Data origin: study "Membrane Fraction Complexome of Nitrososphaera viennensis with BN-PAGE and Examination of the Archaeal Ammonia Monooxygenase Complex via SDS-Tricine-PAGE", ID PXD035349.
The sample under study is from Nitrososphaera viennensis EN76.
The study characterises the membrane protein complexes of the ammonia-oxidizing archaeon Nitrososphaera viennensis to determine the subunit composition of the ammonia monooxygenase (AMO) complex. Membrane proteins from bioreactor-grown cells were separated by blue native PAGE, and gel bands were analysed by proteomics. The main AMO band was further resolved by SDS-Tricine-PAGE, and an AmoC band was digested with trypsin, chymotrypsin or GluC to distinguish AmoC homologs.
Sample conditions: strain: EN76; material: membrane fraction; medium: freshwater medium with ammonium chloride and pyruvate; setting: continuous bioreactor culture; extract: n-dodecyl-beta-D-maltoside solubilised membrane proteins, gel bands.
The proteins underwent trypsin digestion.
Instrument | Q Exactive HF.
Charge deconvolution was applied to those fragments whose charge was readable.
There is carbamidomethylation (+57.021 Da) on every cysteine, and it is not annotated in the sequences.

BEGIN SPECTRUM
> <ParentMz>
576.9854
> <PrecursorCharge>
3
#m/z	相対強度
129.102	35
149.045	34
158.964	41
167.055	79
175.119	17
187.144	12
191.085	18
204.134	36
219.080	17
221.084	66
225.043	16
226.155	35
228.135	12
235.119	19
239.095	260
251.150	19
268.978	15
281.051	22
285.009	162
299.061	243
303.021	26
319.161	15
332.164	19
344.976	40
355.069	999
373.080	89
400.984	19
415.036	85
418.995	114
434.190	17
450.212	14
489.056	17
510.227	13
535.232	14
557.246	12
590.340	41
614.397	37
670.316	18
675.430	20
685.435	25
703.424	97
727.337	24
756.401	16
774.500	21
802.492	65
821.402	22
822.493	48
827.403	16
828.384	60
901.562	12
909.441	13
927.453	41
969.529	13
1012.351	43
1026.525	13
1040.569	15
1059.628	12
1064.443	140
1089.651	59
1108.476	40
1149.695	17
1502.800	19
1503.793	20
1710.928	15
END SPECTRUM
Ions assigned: y2 +GK at 204.134, y3 +N(deam) at 319.161, y4 +D at 434.190, y6 +HV at 670.316, y7 +G at 727.337, y8 +T at 828.384, y9 +V at 927.453, y10 +V at 1026.525, y14 at 1503.793, b2 +KP at 226.155, b5 +HLN at 590.340, b6 +I at 703.424, b7 +V at 802.492, b8 +V at 901.562, b10 +TG at 1059.628, y1-H2O at 129.102, y9-H2O at 909.441, a6 at 675.430, a7 at 774.500
Hits:
1) KPHLNIVVTGHVDN(deam)GK	0.90
Molecular formula: C76H125N23O23; Cleavages seen: 10 of 15; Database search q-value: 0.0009; From protein: Elongation factor 1-alpha (ef1a, A0A060HQ54); Measured neutral mass: 1727.934 Da; Order not shown by the fragments: K1-P2, H3-N5, H11-V12, G15-K16